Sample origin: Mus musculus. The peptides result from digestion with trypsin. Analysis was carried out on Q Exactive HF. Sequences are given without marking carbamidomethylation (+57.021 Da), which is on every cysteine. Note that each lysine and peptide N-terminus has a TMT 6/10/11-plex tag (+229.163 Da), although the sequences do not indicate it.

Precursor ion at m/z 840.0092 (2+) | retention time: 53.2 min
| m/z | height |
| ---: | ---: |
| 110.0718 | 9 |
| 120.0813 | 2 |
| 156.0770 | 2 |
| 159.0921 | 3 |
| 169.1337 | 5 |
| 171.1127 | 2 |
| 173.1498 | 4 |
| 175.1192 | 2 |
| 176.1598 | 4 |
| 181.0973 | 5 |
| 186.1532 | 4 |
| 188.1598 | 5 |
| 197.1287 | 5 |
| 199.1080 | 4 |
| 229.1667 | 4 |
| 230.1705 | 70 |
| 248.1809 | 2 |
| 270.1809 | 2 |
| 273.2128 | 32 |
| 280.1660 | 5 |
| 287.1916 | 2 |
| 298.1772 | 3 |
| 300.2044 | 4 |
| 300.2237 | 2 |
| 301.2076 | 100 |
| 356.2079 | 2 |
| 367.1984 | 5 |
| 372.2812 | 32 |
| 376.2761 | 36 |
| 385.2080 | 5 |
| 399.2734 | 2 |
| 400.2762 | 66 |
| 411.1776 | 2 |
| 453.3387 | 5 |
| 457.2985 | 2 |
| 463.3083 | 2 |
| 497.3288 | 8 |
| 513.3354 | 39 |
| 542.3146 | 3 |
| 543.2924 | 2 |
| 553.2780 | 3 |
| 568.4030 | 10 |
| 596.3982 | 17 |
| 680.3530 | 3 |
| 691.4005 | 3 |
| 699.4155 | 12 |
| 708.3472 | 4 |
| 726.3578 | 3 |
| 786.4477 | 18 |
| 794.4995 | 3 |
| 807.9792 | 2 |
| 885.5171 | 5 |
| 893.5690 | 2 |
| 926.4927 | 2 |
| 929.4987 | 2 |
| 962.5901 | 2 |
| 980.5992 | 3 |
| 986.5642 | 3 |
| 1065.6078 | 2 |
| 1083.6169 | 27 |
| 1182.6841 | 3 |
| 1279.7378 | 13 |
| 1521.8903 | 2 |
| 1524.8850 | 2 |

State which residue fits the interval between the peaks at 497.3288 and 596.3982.
The gap amounts to 99.0694; the matching residue is valine (V) at residue mass 99.0684.

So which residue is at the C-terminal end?
Lysine, i.e. K.

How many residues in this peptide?
11 amino acid residues.

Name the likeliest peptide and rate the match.
AVPVPTVSWHK
Match confidence: 0.99

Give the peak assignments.
ion	m/z
imm H	110.0718
imm W	159.0921
int. VP-CO	169.1337
int. PT-CO	171.1127
int. PT-H2O	181.0973
int. VP	197.1287
int. PT	199.1080
intact tag	230.1705
a1	273.2128
int. VPT-H2O	280.1660
int. VPT	298.1772
b1	301.2076
a2	372.2812
y1	376.2761
int. PTVS	385.2080
b2	400.2762
int. SWH	411.1776
b3	497.3288
y2	513.3354
y7^2+	542.3146
a4	568.4030
b4	596.3982
y3	699.4155
int. PTVSWH	708.3472
y4	786.4477
b6	794.4995
y5	885.5171
b7	893.5690
b8-H2O	962.5901
b8	980.5992
y6	986.5642
y7-H2O	1065.6078
y7	1083.6169
y8	1182.6841
y9	1279.7378

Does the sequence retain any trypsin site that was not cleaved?
None present.

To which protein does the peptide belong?
Titin (Ttn, A2ASS6), residues 16201 to 16211.